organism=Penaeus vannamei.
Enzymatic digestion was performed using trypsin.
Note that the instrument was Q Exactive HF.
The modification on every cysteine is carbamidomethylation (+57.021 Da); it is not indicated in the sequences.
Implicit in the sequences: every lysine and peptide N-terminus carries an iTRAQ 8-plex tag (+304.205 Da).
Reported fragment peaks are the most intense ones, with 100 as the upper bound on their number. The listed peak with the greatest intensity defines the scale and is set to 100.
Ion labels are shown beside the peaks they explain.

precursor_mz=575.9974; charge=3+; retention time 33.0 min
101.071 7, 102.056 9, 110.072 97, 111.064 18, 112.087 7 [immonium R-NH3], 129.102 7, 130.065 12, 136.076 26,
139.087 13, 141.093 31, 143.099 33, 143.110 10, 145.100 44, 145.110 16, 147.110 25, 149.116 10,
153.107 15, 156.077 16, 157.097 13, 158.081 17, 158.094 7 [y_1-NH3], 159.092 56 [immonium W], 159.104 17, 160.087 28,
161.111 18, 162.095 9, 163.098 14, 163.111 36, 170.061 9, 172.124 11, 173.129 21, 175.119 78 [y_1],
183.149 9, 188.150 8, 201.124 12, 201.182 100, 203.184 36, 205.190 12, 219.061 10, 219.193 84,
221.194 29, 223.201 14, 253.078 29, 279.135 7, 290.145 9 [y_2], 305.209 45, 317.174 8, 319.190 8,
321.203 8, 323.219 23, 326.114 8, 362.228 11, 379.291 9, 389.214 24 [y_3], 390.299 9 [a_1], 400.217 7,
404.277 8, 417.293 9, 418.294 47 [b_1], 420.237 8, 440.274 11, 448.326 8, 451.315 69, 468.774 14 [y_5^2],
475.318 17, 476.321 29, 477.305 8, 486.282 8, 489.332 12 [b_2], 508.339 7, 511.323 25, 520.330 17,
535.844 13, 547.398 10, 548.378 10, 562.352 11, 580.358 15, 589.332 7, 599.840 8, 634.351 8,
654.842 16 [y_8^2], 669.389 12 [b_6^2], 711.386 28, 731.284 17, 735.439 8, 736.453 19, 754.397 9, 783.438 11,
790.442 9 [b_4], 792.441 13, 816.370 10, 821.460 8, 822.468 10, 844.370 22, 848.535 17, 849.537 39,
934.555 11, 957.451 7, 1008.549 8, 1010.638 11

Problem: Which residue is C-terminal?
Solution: Residue: arginine (R).

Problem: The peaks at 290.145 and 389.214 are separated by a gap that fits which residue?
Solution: The residue mass of valine (V) is 99.068, which matches the gap of 99.069.

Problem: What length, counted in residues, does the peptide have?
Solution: Number of residues: 9.

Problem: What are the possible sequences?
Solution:
* IAWDKDVDR [firm]

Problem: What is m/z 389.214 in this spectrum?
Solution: m/z 389.214 is y_3: the last 3 residues (VDR), charge 1+.